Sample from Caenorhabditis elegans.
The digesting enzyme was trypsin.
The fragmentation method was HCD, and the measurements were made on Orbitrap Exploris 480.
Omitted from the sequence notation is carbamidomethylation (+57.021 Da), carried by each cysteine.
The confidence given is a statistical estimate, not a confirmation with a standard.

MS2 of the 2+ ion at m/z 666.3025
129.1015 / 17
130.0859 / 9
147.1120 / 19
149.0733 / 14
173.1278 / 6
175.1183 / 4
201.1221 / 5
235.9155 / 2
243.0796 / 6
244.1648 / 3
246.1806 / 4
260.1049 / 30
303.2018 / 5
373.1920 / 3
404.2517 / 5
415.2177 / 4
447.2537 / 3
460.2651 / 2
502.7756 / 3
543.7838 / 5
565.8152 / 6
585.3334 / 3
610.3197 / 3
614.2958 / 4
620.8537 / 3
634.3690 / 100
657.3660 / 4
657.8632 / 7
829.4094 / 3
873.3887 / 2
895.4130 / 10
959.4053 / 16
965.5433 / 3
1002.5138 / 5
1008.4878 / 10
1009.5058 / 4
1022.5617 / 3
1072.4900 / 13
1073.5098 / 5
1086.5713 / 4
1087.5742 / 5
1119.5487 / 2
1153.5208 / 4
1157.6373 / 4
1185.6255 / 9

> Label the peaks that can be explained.
  147.11 y1 +K
  246.18 y2 +V
  447.25 y4 +SN
  610.32 y5 +Y
  959.41 y8 +SDM(ox)
  1072.49 y9 +I
  260.10 b2 +MQ
  373.19 b3 +I
  129.10 y1-18
  130.09 y1-17
  895.41 y8-64
  1008.49 y9-64
  243.08 b2-17

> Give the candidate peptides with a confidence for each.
{"MQISDM(ox)YSNVK": "99%"}

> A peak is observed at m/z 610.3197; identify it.
What appears at m/z 610.3197 is y5, namely the last 5 residues (YSNVK), charge 1+.